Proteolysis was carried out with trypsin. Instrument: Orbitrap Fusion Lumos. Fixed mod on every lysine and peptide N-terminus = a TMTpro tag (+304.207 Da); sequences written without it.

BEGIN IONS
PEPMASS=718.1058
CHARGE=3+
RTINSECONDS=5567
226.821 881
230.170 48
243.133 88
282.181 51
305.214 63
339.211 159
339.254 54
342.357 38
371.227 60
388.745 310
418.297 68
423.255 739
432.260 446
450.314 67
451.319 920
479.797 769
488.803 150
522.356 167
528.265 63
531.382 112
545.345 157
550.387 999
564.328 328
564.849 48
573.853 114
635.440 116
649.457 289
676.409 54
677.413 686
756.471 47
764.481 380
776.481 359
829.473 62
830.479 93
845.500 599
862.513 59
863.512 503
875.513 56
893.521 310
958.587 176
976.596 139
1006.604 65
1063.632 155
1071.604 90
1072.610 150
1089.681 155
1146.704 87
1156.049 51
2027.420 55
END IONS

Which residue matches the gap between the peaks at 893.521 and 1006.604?
The residue mass of leucine or isoleucine (L/I) is 113.084, which matches the gap of 113.083.

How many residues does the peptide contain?
The peptide has 15 residues.

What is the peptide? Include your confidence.
STALVSLLGLEDVVK (confidence 0.99)

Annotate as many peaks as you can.
243.133: int(LE); 305.214: cleaved tag; 371.227: int(ALVS); 451.319: y1; 550.387: y2; 564.328: b3; 649.457: y3; 677.413: b4; 764.481: y4; 776.481: b5; 845.500: b6-18; 863.512: b6; 875.513: y5-18; 893.521: y5; 958.587: b7-18; 976.596: b7; 1006.604: y6; 1063.632: y7; 1089.681: b8; 1146.704: b9

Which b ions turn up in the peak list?
b3, b4, b5, b6, b7, b8 and b9.